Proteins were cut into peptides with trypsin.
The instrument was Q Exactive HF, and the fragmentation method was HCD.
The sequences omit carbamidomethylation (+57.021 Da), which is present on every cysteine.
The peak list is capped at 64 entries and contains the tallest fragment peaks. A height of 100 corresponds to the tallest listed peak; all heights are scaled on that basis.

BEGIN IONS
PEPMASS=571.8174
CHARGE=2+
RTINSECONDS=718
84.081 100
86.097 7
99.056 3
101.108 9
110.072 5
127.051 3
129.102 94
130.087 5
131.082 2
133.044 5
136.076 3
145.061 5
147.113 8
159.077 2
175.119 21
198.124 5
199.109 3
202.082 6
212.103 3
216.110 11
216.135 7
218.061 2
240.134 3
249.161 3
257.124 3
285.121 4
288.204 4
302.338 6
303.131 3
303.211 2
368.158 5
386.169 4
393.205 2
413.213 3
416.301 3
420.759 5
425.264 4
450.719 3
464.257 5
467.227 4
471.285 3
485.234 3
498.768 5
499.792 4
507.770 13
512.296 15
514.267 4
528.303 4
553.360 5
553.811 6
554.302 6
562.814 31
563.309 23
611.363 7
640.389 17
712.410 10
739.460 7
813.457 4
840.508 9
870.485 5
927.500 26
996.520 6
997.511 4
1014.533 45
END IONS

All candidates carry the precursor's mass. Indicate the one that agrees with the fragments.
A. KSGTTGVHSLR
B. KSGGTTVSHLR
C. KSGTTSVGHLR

Chosen: B (KSGGTTVSHLR). The b and y ion matches total 10 for A, 13 for B and 9 for C.

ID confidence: secure, 99%
Identified fragments:
Imm-K-NH3	84.081
Imm-L/I	86.097
a1	101.108
Imm-H	110.072
internal SG-H2O	127.051
internal GT-CO	131.082
internal SG	145.061
internal GT	159.077
y1	175.119
b2-H2O	198.124
b2-NH3	199.109
internal SGG	202.082
b2	216.135
y2	288.204
internal SGGT	303.131
b5-H2O	413.213
y3	425.264
y9 2+	464.257
y10-H2O 2+	498.768
y10 2+	507.770
y4	512.296
b6-H2O	514.267
prec-H2O 2+	562.814
prec-NH3 2+	563.309
y5	611.363
y6	712.410
y7	813.457
y8	870.485
y9	927.500
y10-H2O	996.520
y10-NH3	997.511
y10	1014.533